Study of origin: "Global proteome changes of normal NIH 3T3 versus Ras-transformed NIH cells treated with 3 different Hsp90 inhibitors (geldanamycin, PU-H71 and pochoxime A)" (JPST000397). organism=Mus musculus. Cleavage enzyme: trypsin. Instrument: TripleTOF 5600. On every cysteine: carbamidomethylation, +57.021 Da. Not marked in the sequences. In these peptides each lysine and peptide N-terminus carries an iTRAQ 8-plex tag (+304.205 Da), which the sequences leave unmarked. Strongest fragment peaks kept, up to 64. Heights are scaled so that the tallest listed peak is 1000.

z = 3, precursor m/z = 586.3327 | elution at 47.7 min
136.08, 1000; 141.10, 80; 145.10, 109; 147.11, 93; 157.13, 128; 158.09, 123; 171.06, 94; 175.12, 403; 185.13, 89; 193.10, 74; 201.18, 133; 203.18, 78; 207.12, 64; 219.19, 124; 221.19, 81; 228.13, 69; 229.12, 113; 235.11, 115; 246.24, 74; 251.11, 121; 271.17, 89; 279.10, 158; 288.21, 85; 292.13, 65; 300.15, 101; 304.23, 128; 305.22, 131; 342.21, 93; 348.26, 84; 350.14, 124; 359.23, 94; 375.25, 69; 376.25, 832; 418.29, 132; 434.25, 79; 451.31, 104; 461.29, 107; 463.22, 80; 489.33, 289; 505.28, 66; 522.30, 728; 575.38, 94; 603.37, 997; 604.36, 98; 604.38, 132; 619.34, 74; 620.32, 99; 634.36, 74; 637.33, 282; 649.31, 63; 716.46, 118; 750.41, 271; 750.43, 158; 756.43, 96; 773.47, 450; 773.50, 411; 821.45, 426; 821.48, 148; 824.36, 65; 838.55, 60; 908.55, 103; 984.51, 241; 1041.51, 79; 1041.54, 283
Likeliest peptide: ALNLGYALDYALR
Confidence: almost certain, 99%
Mods: only the fixed ones
Chemical formula: C74[13C]7H129N20[15N]O22
Theoretical neutral mass: 1755.9826 Da
Precursor error: -3.6 ppm
Matched intensity: 67%
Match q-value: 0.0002
Taxon: Mus musculus
Observed mass: 1755.976 Da
Peak assignments:
  175.12 y_1
  288.21 y_2
  359.23 y_3
  522.30 y_4
  637.33 y_5
  750.41 y_6
  821.45 y_7
  984.51 y_8
  1041.54 y_9
  376.25 b_1
  489.33 b_2
  603.37 b_3
  716.46 b_4
  773.47 b_5
  158.09 y_1-NH3
  271.17 y_2-NH3
  342.21 y_3-NH3
  505.28 y_4-NH3
  348.26 a_1
  575.38 a_3
  157.13 int AL-CO
  185.13 int AL
  228.13 int LN
  235.11 int YA
  279.10 int DY
  292.13 int GYA
  300.15 int ALD
  136.08 immonium Y